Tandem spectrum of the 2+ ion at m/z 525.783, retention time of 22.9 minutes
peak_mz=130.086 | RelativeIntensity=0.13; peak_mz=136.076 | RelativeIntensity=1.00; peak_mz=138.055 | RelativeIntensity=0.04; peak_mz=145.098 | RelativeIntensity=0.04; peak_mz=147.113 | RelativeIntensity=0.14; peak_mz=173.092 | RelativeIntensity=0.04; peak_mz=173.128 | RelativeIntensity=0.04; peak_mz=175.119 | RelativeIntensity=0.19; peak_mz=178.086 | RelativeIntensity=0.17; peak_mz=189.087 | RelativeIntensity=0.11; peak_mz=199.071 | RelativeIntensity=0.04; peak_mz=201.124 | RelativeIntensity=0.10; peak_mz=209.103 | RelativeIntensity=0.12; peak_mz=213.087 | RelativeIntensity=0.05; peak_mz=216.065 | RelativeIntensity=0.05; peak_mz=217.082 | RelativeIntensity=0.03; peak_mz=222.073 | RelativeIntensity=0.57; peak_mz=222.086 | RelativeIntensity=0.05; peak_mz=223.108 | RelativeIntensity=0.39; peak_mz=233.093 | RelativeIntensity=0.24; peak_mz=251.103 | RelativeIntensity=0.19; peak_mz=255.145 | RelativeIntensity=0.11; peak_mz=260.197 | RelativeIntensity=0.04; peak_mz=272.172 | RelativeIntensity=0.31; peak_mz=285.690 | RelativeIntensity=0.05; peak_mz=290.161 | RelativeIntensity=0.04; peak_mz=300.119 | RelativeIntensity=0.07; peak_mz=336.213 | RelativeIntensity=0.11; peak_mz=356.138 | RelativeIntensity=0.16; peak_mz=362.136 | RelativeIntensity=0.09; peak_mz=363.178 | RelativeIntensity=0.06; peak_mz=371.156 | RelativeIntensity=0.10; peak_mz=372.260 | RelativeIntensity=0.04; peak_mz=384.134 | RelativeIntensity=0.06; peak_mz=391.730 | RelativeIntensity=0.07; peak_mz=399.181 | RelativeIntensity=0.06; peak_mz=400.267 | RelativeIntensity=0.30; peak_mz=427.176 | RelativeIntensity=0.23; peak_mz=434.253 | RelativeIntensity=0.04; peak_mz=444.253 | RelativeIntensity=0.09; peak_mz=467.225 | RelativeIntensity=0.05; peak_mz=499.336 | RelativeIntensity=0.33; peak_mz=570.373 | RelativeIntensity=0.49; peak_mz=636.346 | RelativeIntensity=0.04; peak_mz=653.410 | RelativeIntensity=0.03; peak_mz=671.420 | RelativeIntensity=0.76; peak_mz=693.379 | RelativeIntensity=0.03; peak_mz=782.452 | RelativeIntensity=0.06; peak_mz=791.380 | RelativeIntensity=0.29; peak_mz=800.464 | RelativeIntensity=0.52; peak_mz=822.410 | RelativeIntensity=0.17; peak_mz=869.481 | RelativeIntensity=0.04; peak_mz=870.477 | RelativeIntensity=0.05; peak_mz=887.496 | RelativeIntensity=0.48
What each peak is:
y1	175.119
y2	272.172
y3	400.267
y4	499.336
y5	570.373
y5++	285.690
y6	671.420
y6++	336.213
y7	800.464
y8	887.496
y8++	444.253
b2	251.103
y2-NH3	255.145
y6-H2O	653.410
y7-H2O	782.452
y7-H2O++	391.730
y8-H2O	869.481
y8-NH3	870.477
b2-H2O	233.093
b3-H2O	362.136
a2	223.108
internal TA-CO	145.098
internal TA	173.092
internal SE-CO	189.087
internal SE-H2O	199.071
internal SE	217.082
Imm-Y	136.076
Candidate peptides:
* YSETAVKPR [0.99]
Modifications: none; Theoretical neutral mass: 1049.5506 Da; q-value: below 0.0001; From protein: Galactokinase (KK1_000240, A0A151SH14); Position in protein: 96-104; Species: Cajanus cajan

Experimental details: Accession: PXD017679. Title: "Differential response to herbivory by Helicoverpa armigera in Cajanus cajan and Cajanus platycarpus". In terms of species, the sample is from Cajanus cajan. Recorded for this sample: material: leaf. Digest: trypsin. Acquired on Q Exactive HF.